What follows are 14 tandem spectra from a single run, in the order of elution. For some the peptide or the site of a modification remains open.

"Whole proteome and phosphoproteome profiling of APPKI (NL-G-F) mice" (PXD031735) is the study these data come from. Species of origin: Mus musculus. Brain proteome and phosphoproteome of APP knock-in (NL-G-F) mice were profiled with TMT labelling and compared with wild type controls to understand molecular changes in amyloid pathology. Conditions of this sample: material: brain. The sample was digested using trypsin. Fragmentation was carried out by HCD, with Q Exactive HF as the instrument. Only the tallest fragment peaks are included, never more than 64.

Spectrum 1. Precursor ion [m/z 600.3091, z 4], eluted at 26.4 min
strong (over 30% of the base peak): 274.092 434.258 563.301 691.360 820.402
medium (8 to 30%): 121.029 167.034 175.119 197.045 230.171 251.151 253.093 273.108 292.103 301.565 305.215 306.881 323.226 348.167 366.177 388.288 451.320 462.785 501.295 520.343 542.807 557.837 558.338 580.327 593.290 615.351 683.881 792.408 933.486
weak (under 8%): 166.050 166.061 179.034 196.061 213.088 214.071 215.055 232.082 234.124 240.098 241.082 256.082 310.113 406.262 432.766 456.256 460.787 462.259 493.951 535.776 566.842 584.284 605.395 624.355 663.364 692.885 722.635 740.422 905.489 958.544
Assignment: (tmtpro)-EEQELHDIHSTRS(ph)K(tmtpro) via the M+1 peak
Reliability: medium, 70%
Runners-up: (tmtpro)-EEQELHDIHS(ph)TRSK(tmtpro) via the M+1 peak, very low, 15%; (tmtpro)-EEQELHDIHST(ph)RSK(tmtpro) via the M+1 peak, very low, 15%
The fragments leave the site open.
Identified fragments for the first candidate: 451.32: y1, 434.26: b1, 563.30: b2, 691.36: b3, 820.40: b4, 933.49: b5, 535.78: b6(2+), 593.29: b7(2+), 520.34: y2-98, 432.77: y5-98(2+), 501.30: y6-98(2+), 557.84: y7-98(2+), 615.35: y8-98(2+), 683.88: y9-98(2+), 740.42: y10-98(2+), 584.28: b7-18(2+), 406.26: a1, 663.36: a3, 792.41: a4, 905.49: a5, 366.18: internal LHD, 305.22: whole tag, 558.34: y7-98(2+)+i

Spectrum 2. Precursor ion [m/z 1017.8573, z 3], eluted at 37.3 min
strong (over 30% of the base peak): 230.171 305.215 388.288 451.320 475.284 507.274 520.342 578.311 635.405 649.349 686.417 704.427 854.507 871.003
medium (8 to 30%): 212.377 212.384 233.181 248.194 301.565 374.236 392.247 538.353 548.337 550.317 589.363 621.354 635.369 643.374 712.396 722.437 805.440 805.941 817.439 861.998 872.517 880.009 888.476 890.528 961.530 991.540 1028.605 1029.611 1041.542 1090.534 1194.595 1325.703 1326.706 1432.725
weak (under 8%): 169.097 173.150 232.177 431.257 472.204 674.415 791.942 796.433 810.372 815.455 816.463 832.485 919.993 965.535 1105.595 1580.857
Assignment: (tmtpro)-SDAAPAASDSK(tmtpro)PSS(ph)AEPAPSSK(tmtpro) via the M+1 peak
Reliability: very low, 35%
Runners-up: (tmtpro)-SDAAPAASDSK(tmtpro)PS(ph)SAEPAPSSK(tmtpro) via the M+1 peak, very low, 30%; (tmtpro)-SDAAPAASDSK(tmtpro)PSSAEPAPS(ph)SK(tmtpro) via the M+1 peak, very low, 25%; (tmtpro)-SDAAPAASDSK(tmtpro)PSSAEPAPSS(ph)K(tmtpro) via the M+1 peak, very low, 5%
The fragments leave the site open.
Identified fragments for the first candidate: 451.32: y1, 538.35: y2, 722.44: y4, 890.53: y6, 392.25: b1, 507.27: b2, 578.31: b3, 649.35: b4, 817.44: b6, 888.48: b7, 1090.53: b9, 805.44: b11(2+), 520.34: y2-18, 704.43: y4-18, 872.52: y6-18, 796.43: b11-18(2+), 550.32: a3, 621.35: a4, 169.10: internal AP, 635.37: internal DSK(tmtpro), 305.22: whole tag, 805.94: b11(2+)+i

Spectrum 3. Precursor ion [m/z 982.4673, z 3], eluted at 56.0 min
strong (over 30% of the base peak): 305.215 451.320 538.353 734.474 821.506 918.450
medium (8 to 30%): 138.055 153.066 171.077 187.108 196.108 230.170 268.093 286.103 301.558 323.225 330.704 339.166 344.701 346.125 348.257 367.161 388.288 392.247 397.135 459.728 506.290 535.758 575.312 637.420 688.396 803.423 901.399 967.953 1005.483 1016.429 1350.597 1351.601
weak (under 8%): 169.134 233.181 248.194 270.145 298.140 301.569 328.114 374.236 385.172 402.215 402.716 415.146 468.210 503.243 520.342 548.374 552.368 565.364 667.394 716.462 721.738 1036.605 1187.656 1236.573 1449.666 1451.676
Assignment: (tmtpro)-SNS(ph)LDDSTEDVQSM(ox)DVSPVSK(tmtpro) via the M+1 peak
Reliability: high, 98%
Calculated monoisotopic mass: 2943.3553 Da
Residues whose order the peaks leave open: S3-D5, S7-V16
Identified fragments: 451.32: y1, 538.35: y2, 637.42: y3, 734.47: y4, 821.51: y5, 392.25: b1, 506.29: b2, 901.40: b5, 1016.43: b6, 520.34: y2-18, 716.46: y4-18, 575.31: b3-98, 688.40: b4-98, 803.42: b5-98, 918.45: b6-98, 1005.48: b7-98, 1350.60: b10-98, 1449.67: b11-98, 187.11: internal VS, 328.11: internal TED-18, 346.13: internal TED, 305.22: whole tag, 1351.60: b10-98+i

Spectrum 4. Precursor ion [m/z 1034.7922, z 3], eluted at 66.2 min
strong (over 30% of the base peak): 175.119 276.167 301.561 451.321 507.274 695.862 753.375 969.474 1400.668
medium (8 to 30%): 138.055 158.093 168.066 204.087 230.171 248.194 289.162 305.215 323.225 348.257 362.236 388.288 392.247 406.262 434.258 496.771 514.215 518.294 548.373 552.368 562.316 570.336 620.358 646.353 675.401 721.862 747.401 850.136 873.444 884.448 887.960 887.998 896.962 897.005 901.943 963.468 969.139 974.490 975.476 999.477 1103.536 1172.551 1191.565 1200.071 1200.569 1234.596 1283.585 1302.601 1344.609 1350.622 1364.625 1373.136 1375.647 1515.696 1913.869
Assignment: (tmtpro)-SDISERPSVDDVES(ph)ETGS(ph)TGALETR via the M+1 peak
Reliability: fairly high, 90%
Calculated monoisotopic mass: 3100.3447 Da
Residues whose order the peaks leave open: S4-R6, P7-D10, V12-S18, G20-A21, L22-E23
Identified fragments: 175.12: y1, 276.17: y2, 518.29: y4, 646.35: y6, 747.40: y7, 392.25: b1, 507.27: b2, 620.36: b3, 496.77: b6(2+), 695.86: b10(2+), 753.38: b11(2+), 158.09: y1-17, 873.44: y9-98, 974.49: y10-98, 1103.54: y11-98, 901.94: b14-98(2+), 1364.63: b23-98(2+), 514.22: internal PSVDD, 305.22: whole tag

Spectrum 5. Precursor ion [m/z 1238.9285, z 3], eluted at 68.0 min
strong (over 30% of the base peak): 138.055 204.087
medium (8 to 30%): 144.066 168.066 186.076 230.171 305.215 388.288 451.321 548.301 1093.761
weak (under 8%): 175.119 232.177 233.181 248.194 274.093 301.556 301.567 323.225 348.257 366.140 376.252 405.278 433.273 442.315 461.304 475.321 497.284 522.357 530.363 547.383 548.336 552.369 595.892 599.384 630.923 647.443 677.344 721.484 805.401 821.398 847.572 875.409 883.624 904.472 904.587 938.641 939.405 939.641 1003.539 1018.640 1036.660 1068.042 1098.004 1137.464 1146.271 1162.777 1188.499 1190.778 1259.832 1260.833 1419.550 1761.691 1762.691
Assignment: (tmtpro)-QDEM(ox)DES(ph)DDDLDDK(tmtpro)PS(ph)PIK(tmtpro)K(tmtpro) via the M+2 peak
Reliability: high, 99%
Calculated monoisotopic mass: 3711.7622 Da
Residues whose order the peaks leave open: M4-D5, E6-S16, P17-I18
Identified fragments: 451.32: y1, 883.62: y2, 442.32: y2(2+), 1093.76: y4, 547.38: y4(2+), 433.27: b1, 548.30: b2, 677.34: b3, 939.41: b5, 1162.78: y5-98, 1259.83: y6-98, 875.41: b5-64, 1137.46: b7-98, 405.28: a1, 305.22: whole tag, 1260.83: y6-98+i

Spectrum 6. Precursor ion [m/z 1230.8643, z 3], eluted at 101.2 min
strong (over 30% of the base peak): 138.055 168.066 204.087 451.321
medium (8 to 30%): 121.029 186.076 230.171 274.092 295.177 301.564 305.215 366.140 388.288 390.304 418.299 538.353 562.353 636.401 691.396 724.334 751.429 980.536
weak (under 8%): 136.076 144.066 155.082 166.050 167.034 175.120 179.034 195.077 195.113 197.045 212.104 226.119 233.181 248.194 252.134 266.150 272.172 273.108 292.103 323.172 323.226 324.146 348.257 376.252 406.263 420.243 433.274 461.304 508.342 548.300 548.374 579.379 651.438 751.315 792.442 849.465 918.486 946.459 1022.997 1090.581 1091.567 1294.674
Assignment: (tmtpro)-LGSETGS(ph)M(ox)S(ph)SIS(ph)SAEQFHWQTQDGQK(tmtpro)
Reliability: very low, 15%
Runners-up: (tmtpro)-LGSETGS(ph)M(ox)S(ph)S(ph)ISSAEQFHWQTQDGQK(tmtpro), very low, 10%; (tmtpro)-LGSETGS(ph)M(ox)S(ph)SISS(ph)AEQFHWQTQDGQK(tmtpro), very low, 10%; (tmtpro)-LGSETGS(ph)M(ox)SS(ph)IS(ph)SAEQFHWQTQDGQK(tmtpro), very low, 10%
The fragments leave the site open.
Identified fragments for the first candidate: 451.32: y1, 579.38: y2, 636.40: y3, 751.43: y4, 980.54: y6, 1294.67: y8, 418.30: b1, 562.35: b3, 691.40: b4, 792.44: b5, 849.47: b6, 1090.58: y7-18, 1091.57: y7-17, 918.49: b7-98, 390.30: a1, 305.22: whole tag

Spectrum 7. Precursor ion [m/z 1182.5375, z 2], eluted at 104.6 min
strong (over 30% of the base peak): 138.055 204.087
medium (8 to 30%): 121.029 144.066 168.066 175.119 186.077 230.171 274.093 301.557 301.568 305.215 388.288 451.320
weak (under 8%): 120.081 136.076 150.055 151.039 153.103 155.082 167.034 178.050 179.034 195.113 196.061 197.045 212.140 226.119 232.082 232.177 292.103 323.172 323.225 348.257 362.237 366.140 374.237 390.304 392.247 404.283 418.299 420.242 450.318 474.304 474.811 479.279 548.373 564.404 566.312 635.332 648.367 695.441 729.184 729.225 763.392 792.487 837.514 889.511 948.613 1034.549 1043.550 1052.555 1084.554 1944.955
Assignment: (tmtpro)-SSSS(ph)QGS(ph)LM(ox)EQISSVVTR via the M+1 peak
Reliability: fairly high, 85%
Calculated monoisotopic mass: 2362.0449 Da
Residues whose order the peaks leave open: S4-E10, Q11-I12, V15-T17
Identified fragments: 175.12: y1, 474.30: y4, 648.37: y6, 889.51: y8, 392.25: b1, 479.28: b2, 566.31: b3, 635.33: b4-98, 763.39: b5-98, 305.22: whole tag

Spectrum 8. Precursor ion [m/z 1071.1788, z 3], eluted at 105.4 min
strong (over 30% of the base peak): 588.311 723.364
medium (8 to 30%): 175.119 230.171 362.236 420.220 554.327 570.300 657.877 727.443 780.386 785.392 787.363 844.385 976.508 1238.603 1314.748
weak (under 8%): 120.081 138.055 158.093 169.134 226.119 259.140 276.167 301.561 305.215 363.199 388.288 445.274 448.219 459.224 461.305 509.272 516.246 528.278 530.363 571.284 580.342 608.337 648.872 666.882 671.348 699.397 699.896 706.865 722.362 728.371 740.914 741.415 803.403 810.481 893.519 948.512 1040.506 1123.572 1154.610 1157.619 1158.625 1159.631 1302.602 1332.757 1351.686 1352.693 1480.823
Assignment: (tmtpro)-GM(ox)YDGPVFDLTTT(ph)PK(tmtpro)GGT(ph)PAGSTR via the M+1 peak
Reliability: medium, 75%
Runners-up: (tmtpro)-GM(ox)YDGPVFDLT(ph)TTPK(tmtpro)GGT(ph)PAGSTR via the M+1 peak, very low, 10%; (tmtpro)-GM(ox)YDGPVFDLTT(ph)TPK(tmtpro)GGT(ph)PAGSTR via the M+1 peak, very low, 10%
The fragments leave the site open.
Identified fragments for the first candidate: 175.12: y1, 276.17: y2, 363.20: y3, 420.22: y4, 588.31: y6, 706.87: y11(2+), 362.24: b1, 509.27: b2, 787.36: b4, 844.39: b5, 1040.51: b7, 1302.60: b9, 158.09: y1-17, 259.14: y2-17, 570.30: y6-18, 571.28: y6-17, 671.35: y7-98, 728.37: y8-98, 785.39: y9-98, 1314.75: y11-98, 657.88: y11-98(2+), 445.27: b2-64, 608.34: b3-64, 723.36: b4-64, 780.39: b5-64, 976.51: b7-64, 1123.57: b8-64, 1238.60: b9-64, 1351.69: b10-64, 226.12: internal PAG, 459.22: internal PVFD, 530.36: internal PK(tmtpro), 120.08: imm(F), 305.22: whole tag, 1352.69: b10-64+i

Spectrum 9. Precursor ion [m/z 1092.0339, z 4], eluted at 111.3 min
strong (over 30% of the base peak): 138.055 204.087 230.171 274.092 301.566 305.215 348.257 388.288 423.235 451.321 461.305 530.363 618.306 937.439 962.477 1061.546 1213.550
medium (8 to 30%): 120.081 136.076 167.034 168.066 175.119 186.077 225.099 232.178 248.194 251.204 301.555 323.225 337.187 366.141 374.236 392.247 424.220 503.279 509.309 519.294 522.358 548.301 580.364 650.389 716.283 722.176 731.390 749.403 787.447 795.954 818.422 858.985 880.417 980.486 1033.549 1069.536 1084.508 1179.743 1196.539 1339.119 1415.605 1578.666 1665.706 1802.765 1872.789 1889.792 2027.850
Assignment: (tmtpro)-S(ph)EDLSSGVPK(tmtpro)PPAASILHSHSYSDEFGPSGTDFTR via the M+1 peak
Reliability: high, 99%
Calculated monoisotopic mass: 4363.0931 Da
Residues whose order the peaks leave open: S1-D3, L4-H18, S23-D24, P28-D32, F33-T34
Identified fragments: 175.12: y1, 423.24: y3, 880.42: y8, 937.44: y9, 1084.51: y10, 1213.55: y11, 1415.61: y13, 1578.67: y14, 1665.71: y15, 1802.77: y16, 1889.79: y17, 716.28: b3, 503.28: b2-98, 618.31: b3-98, 731.39: b4-98, 818.42: b5-98, 962.48: b7-98, 1061.55: b8-98, 795.95: b10-98(2+), 337.19: internal PPAA, 424.22: internal PPAAS, 120.08: imm(F), 136.08: imm(Y), 305.22: whole tag

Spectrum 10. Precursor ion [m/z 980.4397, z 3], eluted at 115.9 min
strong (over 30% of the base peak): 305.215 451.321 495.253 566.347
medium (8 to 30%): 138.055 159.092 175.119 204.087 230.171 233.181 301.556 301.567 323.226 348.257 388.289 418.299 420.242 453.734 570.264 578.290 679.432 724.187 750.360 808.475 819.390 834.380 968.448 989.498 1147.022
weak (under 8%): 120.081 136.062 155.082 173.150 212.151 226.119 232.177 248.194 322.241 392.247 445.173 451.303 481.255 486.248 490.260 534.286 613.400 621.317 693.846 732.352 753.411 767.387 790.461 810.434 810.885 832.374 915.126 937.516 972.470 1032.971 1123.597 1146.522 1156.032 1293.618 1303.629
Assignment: (tmtpro)-DNSERT(ph)PSFTS(ph)EWEEIDK(tmtpro) via the M+1 peak
Reliability: very low, 35%
Runners-up: (tmtpro)-DNSERT(ph)PSFT(ph)SEWEEIDK(tmtpro) via the M+1 peak, very low, 35%; (tmtpro)-DNSERT(ph)PS(ph)FTSEWEEIDK(tmtpro) via the M+1 peak, very low, 25%
The fragments leave the site open.
Identified fragments for the first candidate: 451.32: y1, 566.35: y2, 679.43: y3, 808.48: y4, 937.52: y5, 1123.60: y6, 834.38: y10(2+), 420.24: b1, 534.29: b2, 621.32: b3, 750.36: b4, 453.73: b5(2+), 790.46: y4-18, 732.35: b4-18, 989.50: b6-98, 495.25: b6-98(2+), 392.25: a1, 445.17: internal EWE, 120.08: imm(F), 159.09: imm(W), 305.22: whole tag

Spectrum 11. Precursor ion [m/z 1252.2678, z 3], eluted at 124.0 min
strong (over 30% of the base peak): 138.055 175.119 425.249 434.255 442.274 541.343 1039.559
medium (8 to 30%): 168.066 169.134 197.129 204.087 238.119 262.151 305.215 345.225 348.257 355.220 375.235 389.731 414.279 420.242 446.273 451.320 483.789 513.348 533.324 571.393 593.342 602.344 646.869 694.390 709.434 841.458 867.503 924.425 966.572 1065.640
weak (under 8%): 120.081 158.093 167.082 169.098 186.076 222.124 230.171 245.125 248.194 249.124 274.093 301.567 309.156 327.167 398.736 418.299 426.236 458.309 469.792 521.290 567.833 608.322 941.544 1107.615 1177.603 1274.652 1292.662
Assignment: (tmtpro)-HVPASAVVS(ph)SAM(ox)NSAPVLGTSPSS(ph)PTFTFALSR via the M+1 peak
Reliability: low, 55%
Runners-up: (tmtpro)-HVPASAVVS(ph)SAM(ox)NSAPVLGTS(ph)PSSPTFTFALSR via the M+1 peak, very low, 10%; (tmtpro)-HVPASAVVSS(ph)AM(ox)NSAPVLGTSPSS(ph)PTFTFALSR via the M+1 peak, very low, 10%; (tmtpro)-HVPASAVVS(ph)SAM(ox)NSAPVLGTSPS(ph)SPTFTFALSR via the M+1 peak, very low, 5%
The fragments leave the site open.
Identified fragments for the first candidate: 175.12: y1, 262.15: y2, 375.24: y3, 446.27: y4, 593.34: y5, 694.39: y6, 841.46: y7, 1039.56: y9, 442.27: b1, 541.34: b2, 709.43: b4, 355.22: b4(2+), 398.74: b5(2+), 867.50: b6, 434.26: b6(2+), 966.57: b7, 483.79: b7(2+), 1065.64: b8, 533.32: b8(2+), 158.09: y1-17, 245.13: y2-17, 1292.66: y12-98, 389.73: b5-18(2+), 425.25: b6-18(2+), 567.83: b9-98(2+), 646.87: b11-98(2+), 414.28: a1, 513.35: a2, 169.10: internal PA, 169.13: internal VP-28, 197.13: internal VP, 249.12: internal TF, 327.17: internal PASA, 426.24: internal PASAV, 120.08: imm(F), 305.22: whole tag

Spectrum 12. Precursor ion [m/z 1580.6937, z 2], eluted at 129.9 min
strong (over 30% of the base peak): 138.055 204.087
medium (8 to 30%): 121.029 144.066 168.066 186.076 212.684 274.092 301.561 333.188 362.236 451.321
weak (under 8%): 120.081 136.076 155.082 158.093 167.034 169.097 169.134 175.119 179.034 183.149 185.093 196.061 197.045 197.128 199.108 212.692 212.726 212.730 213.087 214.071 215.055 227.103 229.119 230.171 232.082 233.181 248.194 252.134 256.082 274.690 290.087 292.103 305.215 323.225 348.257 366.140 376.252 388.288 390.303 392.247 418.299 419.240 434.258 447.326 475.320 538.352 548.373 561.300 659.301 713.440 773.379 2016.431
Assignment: (tmtpro)-GLPSNNS(ph)LDFLDEEY(ph)EVPDLDGTR via the M+1 peak
Reliability: very low, 30%
Runners-up: (tmtpro)-GLPS(ph)NNS(ph)LDFLDEEYEVPDLDGTR via the M+1 peak, very low, 25%; (tmtpro)-GLPS(ph)NNSLDFLDEEY(ph)EVPDLDGTR via the M+1 peak, very low, 20%
The fragments leave the site open.
Identified fragments for the first candidate: 175.12: y1, 333.19: y3, 561.30: y5, 773.38: y7, 362.24: b1, 475.32: b2, 158.09: y1-17, 659.30: y6-17, 447.33: a2, 120.08: imm(F), 136.08: imm(Y), 305.22: whole tag

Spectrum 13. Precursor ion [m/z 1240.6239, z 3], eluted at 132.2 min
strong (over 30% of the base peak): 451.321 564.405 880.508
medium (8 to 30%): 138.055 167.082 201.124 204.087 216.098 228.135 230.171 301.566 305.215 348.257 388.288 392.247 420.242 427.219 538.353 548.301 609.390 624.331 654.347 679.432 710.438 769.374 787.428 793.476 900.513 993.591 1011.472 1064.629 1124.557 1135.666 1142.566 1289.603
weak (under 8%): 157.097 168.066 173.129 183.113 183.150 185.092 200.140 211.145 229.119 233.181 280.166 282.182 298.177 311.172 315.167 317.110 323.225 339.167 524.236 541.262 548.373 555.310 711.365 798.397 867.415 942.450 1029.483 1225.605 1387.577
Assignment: (tmtpro)-SYS(ph)SSSGSLM(ox)PSLENLDLSQVAAISNDLK(tmtpro) via the M+2 peak
Reliability: very low, 35%
Runners-up: (tmtpro)-SYSS(ph)SSGSLM(ox)PSLENLDLSQVAAISNDLK(tmtpro) via the M+2 peak, very low, 20%; (tmtpro)-SYSSS(ph)SGSLM(ox)PSLENLDLSQVAAISNDLK(tmtpro) via the M+2 peak, very low, 15%; (tmtpro)-SYSSSS(ph)GSLM(ox)PSLENLDLSQVAAISNDLK(tmtpro) via the M+2 peak, very low, 15%
The fragments leave the site open.
Identified fragments for the first candidate: 451.32: y1, 564.41: y2, 679.43: y3, 793.48: y4, 880.51: y5, 993.59: y6, 1064.63: y7, 1135.67: y8, 392.25: b1, 555.31: b2, 1387.58: b10, 624.33: b3-98, 711.37: b4-98, 798.40: b5-98, 942.45: b7-98, 1029.48: b8-98, 1142.57: b9-98, 1289.60: b10-98, 157.10: internal PS-28, 167.08: internal PS-18, 173.13: internal SL-28, 183.11: internal SL-18, 185.09: internal PS, 200.14: internal NL-28, 201.12: internal SL, 216.10: internal SQ, 228.14: internal NL, 229.12: internal LD, 280.17: internal PSL-18, 298.18: internal PSL, 315.17: internal SQV, 317.11: internal SND, 427.22: internal PSLE, 541.26: internal PSLEN, 654.35: internal PSLENL, 305.22: whole tag

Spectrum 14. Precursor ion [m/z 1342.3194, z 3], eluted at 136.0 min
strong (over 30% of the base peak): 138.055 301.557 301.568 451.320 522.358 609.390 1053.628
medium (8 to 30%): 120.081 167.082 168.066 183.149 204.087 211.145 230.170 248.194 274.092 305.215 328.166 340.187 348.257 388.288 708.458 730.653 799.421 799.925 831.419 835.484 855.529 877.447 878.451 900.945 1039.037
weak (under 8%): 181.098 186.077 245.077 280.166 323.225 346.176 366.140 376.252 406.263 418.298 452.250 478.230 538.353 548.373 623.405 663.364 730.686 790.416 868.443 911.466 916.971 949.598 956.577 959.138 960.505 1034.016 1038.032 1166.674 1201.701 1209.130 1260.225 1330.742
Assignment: (tmtpro)-M(ox)K(tmtpro)ESETFS(ph)DSS(ph)PIEIIDEFPTFVSAK(tmtpro) via the M+2 peak
Reliability: very low, 25%
Runners-up: (tmtpro)-M(ox)K(tmtpro)ES(ph)ETFSDSS(ph)PIEIIDEFPTFVSAK(tmtpro) via the M+2 peak, very low, 20%; (tmtpro)-M(ox)K(tmtpro)ESET(ph)FSDSS(ph)PIEIIDEFPTFVSAK(tmtpro) via the M+2 peak, very low, 20%; (tmtpro)-M(ox)K(tmtpro)ESETFS(ph)DS(ph)SPIEIIDEFPTFVSAK(tmtpro) via the M+2 peak, very low, 5%
The fragments leave the site open.
Identified fragments for the first candidate: 451.32: y1, 522.36: y2, 609.39: y3, 708.46: y4, 855.53: y5, 956.58: y6, 1053.63: y7, 452.25: b1, 949.60: b3-64, 831.42: b9-98(2+), 328.17: internal FPT-18, 340.19: internal PIE, 346.18: internal FPT, 120.08: imm(F), 305.22: whole tag